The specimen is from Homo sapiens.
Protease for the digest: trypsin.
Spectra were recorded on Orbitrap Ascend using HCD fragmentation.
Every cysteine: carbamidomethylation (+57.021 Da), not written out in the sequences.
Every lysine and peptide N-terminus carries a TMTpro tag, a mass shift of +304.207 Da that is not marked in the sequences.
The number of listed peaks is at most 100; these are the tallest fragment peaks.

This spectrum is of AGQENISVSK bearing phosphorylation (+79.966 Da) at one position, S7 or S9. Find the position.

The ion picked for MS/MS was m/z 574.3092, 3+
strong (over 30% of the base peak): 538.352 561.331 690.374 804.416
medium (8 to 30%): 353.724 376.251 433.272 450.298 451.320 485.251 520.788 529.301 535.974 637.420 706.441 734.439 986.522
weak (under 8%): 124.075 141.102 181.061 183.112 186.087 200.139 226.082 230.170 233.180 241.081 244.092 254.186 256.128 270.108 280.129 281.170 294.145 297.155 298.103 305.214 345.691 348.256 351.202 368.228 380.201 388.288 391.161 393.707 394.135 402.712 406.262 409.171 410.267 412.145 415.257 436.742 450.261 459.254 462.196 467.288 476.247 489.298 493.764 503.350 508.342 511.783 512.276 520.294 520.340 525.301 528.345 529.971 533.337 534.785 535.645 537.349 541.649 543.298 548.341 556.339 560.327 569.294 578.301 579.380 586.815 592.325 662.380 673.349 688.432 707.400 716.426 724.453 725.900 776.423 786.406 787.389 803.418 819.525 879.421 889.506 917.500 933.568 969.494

S7 accounts for y2 at 538.352 and y3 at 637.420, which S9 cannot do. The residue carrying it is S7: AGQENIS[Phospho]VSK.

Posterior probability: 0.99
Fragment annotation: 186.087 (int. GQ), 226.082 (int. EN-H2O), 244.092 (int. EN), 305.214 (tag ion), 348.256 (a1), 353.724 (y4-H3PO4²⁺), 376.251 (b1), 393.707 (y4-H2O²⁺), 402.712 (y4²⁺), 410.267 (y5-H3PO4²⁺), 415.257 (b2-H2O), 433.272 (b2), 451.320 (y1), 459.254 (y5²⁺), 467.288 (y6-H3PO4²⁺), 520.340 (y2-H2O), 533.337 (a3), 538.352 (y2), 541.649 (prec-H3PO4³⁺), 561.331 (b3), 637.420 (y3), 662.380 (a4), 690.374 (b4), 706.441 (y4-H3PO4), 776.423 (a5), 786.406 (b5-H2O), 787.389 (b5-NH3), 804.416 (b5), 819.525 (y5-H3PO4), 889.506 (a6), 917.500 (b6), 933.568 (y6-H3PO4), 986.522 (b7-H3PO4)